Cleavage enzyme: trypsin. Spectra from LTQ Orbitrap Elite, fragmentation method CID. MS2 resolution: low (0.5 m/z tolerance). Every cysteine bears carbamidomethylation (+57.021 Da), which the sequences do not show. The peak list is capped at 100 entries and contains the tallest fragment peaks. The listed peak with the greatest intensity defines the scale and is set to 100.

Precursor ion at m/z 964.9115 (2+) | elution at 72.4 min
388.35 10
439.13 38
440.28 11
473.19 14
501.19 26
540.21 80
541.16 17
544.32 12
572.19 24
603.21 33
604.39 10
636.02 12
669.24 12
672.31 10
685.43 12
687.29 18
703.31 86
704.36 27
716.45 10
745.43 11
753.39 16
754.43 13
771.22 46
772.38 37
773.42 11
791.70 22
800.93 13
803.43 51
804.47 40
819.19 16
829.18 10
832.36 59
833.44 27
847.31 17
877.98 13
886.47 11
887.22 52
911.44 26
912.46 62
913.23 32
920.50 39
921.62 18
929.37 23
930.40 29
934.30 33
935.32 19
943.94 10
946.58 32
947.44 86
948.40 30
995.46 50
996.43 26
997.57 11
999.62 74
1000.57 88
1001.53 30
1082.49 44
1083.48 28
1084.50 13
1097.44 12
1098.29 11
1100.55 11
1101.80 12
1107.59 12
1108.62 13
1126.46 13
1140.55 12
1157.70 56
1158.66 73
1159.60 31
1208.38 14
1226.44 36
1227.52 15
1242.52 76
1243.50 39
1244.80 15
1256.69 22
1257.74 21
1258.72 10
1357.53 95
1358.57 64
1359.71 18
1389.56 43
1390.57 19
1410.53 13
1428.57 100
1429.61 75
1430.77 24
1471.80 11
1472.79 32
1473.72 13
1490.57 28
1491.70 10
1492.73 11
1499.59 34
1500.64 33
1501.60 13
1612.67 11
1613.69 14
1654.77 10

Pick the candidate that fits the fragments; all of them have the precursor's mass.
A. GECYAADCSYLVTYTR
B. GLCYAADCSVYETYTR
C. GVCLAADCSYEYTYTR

C. b and y ions matched in the spectrum: 5 for A, 9 for B and 21 for C.

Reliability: 99%
Fragment matches:
y3	439.13
y4	540.21
y5	703.31
y6	832.36
y7	995.46
y8	1082.49
y9	1242.52
y10	1357.53
y11	1428.57
y12	1499.59
y13	1612.67
b5	501.19
b6	572.19
b7	687.29
b8	847.31
b9	934.30
b10	1097.44
b11	1226.44
b12	1389.56
b13	1490.57
y11-H2O	1410.53
b7-H2O	669.24
b11-H2O	1208.38
a5	473.19
a6	544.32
y3 iso1	440.28
y4 iso1	541.16
y5 iso1	704.36
y6 iso1	833.44
b9 iso1	935.32
y7 iso1	996.43
y8 iso1	1083.48
b11 iso1	1227.52
y9 iso1	1243.50
y10 iso1	1358.57
b12 iso1	1390.57
y11 iso1	1429.61
b13 iso1	1491.70
y12 iso1	1500.64
y13 iso1	1613.69